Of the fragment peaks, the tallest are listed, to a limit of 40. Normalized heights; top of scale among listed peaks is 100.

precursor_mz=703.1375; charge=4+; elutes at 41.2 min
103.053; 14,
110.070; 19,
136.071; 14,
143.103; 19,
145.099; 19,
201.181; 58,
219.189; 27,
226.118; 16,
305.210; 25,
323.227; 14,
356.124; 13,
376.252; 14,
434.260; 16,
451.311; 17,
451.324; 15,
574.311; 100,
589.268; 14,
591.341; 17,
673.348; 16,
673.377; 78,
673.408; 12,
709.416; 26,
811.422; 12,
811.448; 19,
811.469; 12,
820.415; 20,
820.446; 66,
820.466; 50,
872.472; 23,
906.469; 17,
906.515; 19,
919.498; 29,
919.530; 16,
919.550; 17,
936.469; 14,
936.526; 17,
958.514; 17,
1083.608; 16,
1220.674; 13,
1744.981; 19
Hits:
1) [iTRAQ8plex]-PGDVFVFPQGQLHFQVNSGK[iTRAQ8plex] 99%
Mass error: +1.3 ppm
Matched intensity: 45%
Bonds covered: 10 of 19
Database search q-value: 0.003
Measured neutral mass: 2808.521 Da
Assignments:
  110.070 imm H
  226.118 internal-PQ
  305.210 tag ion
  451.324 y1
  574.311 b3
  673.377 b4
  709.416 y4
  820.446 b5
  872.472 y13 2+
  919.530 b6
  936.526 y6
  1083.608 y7
  1220.674 y8

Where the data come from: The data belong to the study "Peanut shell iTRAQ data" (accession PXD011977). The sample was prepared from Arachis hypogaea. Recorded for this sample: run type: fraction series; material: shell; extract: high-pH reversed-phase peptide fraction; itraq channels: mixed treatment conditions. The digest was prepared with trypsin. Recorded on TripleTOF 5600.